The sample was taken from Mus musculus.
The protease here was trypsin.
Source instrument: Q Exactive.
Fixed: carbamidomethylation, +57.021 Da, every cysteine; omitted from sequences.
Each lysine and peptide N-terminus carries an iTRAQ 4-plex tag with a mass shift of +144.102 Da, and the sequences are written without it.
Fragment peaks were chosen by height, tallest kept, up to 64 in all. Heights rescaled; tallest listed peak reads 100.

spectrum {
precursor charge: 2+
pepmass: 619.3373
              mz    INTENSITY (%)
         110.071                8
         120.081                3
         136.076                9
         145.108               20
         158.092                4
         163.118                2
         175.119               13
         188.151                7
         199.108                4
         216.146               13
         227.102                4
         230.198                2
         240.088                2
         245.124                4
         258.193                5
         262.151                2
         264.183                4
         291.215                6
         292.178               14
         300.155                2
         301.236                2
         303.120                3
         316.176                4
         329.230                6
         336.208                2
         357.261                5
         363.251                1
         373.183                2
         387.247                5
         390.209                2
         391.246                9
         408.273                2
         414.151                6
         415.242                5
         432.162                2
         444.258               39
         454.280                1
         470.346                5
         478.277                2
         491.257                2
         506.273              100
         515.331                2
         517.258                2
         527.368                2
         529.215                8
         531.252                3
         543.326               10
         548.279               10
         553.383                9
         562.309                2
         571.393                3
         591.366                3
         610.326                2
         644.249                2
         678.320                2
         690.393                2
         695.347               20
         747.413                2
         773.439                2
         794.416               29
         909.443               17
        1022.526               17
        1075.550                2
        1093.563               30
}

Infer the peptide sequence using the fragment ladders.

Given a precursor m/z of 619.3373 and a charge of 2+, the neutral mass equals 1236.660 Da.

Stepping through the y ions from the C-terminus, beginning from water plus a proton (19.018):
y1 175.119: +156.101 = R
y2 262.151: +87.032 = S
y? 390.209: +128.058 = a gap that fits Q, or A + G (order open)
y? 491.257: +101.048 = T
y? 548.279: +57.022 = G
y? 695.347: +147.068 = F
y? 794.416: +99.069 = V
y? 909.443: +115.027 = D
y? 1022.526: +113.083 = L/I
The gap from the last y ion to the whole peptide (MH+) is 215.14, which corresponds to A with the terminal +144.10

b-ion series, N-terminus onward, starting at 1.007 (a proton):
b1 216.146: +215.139 = A with the terminal +144.10
b2 329.230: +113.084 = L/I
b3 444.258: +115.028 = D
b4 543.326: +99.068 = V
b5 690.393: +147.067 = F
b6 747.413: +57.020 = G

Reading, N- to C-terminus: ALDVFGT(128.058 Da)SR (unresolved stretches are given as masses). L is written for L/I.

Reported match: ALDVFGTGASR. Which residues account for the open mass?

The gap of 128.058 is GA, calculated 128.059.
Peptide mass: 1236.658 Da (calculated).

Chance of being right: 0.99
Interpreted peaks:
immonium F: 120.08
cleaved tag: 145.11
y1-NH3: 158.09
y1: 175.12
a1: 188.15
b1: 216.15
y2-NH3: 245.12
y2: 262.15
a2: 301.24
b2: 329.23
y4-NH3: 373.18
y4: 390.21
b3: 444.26
y5: 491.26
a4: 515.33
y6-NH3: 531.25
b4: 543.33
y6: 548.28
parent-H2O++: 610.33
y7-NH3: 678.32
b5: 690.39
y7: 695.35
b6: 747.41
y8: 794.42
y9: 909.44
y10: 1022.53